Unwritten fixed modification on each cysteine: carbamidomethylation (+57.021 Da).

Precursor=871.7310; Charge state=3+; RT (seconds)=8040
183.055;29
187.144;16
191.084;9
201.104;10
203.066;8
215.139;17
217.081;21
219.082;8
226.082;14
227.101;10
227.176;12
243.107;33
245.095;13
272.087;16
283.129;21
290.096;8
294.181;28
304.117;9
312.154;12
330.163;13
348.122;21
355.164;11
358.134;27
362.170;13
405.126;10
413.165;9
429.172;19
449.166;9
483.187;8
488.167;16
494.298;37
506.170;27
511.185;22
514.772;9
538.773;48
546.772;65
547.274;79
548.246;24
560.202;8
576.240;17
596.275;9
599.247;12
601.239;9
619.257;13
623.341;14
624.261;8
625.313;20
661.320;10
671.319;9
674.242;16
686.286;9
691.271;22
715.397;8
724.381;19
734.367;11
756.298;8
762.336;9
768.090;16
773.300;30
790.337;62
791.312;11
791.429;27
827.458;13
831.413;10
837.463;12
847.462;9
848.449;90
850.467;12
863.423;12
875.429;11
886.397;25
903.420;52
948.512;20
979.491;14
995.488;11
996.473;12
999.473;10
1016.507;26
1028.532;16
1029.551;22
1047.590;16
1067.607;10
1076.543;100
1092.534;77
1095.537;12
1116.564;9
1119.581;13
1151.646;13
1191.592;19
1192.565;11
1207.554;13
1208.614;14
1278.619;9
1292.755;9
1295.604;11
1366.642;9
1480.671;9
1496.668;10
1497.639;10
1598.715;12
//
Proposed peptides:
#1 NQDAFDVIITDSSDPM(ox)GPAESLFK 0.90
Modifications: oxidation on M16; Monoisotopic mass: 2612.1952 Da; Matched intensity: 51%; Measured neutral mass: 2612.171 Da
Peak annotations: 226.082 = b2-NH3, 243.107 = b2, 272.087 = internal-DSS-H2O, 290.096 = internal-DSS, 294.181 = y2, 312.154 = internal-ITD-H2O, 330.163 = internal-ITD, 355.164 = internal-GPAE, 358.134 = b3, 362.170 = internal-FDV, 405.126 = internal-DSSD, 429.172 = b4, 449.166 = internal-DAFD, 494.298 = y4, 514.772 = y10-CH4SO++, 546.772 = y10++, 547.274 = y10++ iso1, 548.246 = a5, 576.240 = b5, 599.247 = internal-PM(ox)GPAE, 623.341 = y5, 674.242 = b6-NH3, 691.271 = b6, 762.336 = a7, 773.300 = b7-NH3, 790.337 = b7, 791.429 = y7, 831.413 = y8-NH3, 848.449 = y8, 875.429 = a8, 886.397 = b8-NH3, 903.420 = b8, 995.488 = y9, 999.473 = b9-NH3, 1016.507 = b9, 1092.534 = y10, 1207.554 = y11, 1496.668 = y14

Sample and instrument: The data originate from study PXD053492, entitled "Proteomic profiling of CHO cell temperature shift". Species sampled: Cricetulus griseus. The sample: strain: CHO-K1 (monoclonal antibody producing); material: cells; medium: SFM-II; treatment: 37 °C (no shift). Protease for the digest: trypsin. Acquired on Orbitrap Eclipse with HCD.